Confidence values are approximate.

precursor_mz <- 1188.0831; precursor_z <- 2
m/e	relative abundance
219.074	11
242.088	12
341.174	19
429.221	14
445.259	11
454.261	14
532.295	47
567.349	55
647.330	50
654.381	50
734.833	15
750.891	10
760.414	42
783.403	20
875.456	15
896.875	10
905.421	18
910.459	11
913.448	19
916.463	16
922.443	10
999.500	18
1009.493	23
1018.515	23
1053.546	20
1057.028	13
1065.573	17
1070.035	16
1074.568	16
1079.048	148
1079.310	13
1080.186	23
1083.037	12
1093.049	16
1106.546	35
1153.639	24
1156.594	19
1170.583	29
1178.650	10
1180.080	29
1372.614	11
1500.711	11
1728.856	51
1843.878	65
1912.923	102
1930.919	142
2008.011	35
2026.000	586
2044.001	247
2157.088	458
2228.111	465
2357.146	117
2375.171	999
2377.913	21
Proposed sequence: [+26.0157]-TNVILSM[+15.9949]DNNRSLDLDSIIAE 75% / something else 25%
Assignments: 445.259 is y4; 454.261 is b4; 532.295 is y5; 567.349 is b5; 647.330 is y6; 654.381 is b6; 760.414 is y7; 783.403 is b7-H2O; 913.448 is b16-H2O(2+); 922.443 is b16(2+); 1009.493 is y18-NH3(2+); 1070.035 is b19-H2O(2+); 1079.048 is b19(2+); 1728.856 is b15; 1843.878 is b16; 1912.923 is b17-H2O; 1930.919 is b17; 2026.000 is b18-H2O; 2044.001 is b18; 2157.088 is b19; 2228.111 is b20; 2375.171 is parent

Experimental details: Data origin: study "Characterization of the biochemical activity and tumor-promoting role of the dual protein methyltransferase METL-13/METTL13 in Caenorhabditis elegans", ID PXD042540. The analysed material came from Caenorhabditis elegans. Mixed-stage worm extracts; EEF-1A enriched on strong cation exchange spin columns, gel band (~50 kDa) excised, in-gel chymotrypsin or Glu-C digestion, C18 desalting; nanoLC-MS/MS on Q Exactive or timsTOF Pro. Digestion protease: Glu-C.